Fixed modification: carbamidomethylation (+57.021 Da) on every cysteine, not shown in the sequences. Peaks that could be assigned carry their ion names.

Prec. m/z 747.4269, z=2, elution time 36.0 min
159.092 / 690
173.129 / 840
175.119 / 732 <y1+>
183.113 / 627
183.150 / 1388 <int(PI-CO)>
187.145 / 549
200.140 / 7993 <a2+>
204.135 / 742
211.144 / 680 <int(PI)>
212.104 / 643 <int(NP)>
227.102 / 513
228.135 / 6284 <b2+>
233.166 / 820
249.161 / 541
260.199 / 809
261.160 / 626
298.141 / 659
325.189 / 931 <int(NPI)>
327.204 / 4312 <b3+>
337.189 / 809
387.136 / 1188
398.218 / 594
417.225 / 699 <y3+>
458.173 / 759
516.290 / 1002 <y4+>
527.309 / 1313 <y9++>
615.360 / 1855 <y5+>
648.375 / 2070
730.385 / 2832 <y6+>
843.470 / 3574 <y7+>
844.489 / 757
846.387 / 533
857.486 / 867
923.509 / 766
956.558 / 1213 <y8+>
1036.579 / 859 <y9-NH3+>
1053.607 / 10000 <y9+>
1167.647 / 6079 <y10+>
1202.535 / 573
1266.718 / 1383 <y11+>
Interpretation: NLVNPIIDVVNQR [near certain, 99%]
Modified residues: none | Formula: C65H112N20O20 | Calculated monoisotopic mass: 1492.8362 Da | Precursor neutral mass: 1492.839 Da | Order taken from the database: N1-L2, N11-Q12
Further peaks fit a co-eluting peptide: CPEALFQPSFLGK/2 at m/z 747.38, with 204.135 (y2+), 387.136 (b3+), 458.173 (b4+), 648.375 (y6+), 846.387 (b7+)

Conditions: Sample conditions: organism: Plasmodium falciparum; strain: NF54; extract: streptavidin pull-down of biotinylated proteins; method: nanoLC-MS/MS Orbitrap Exploris 480 DDA positive mode. Protein digestion was performed with trypsin. MS/MS fragmentation: HCD.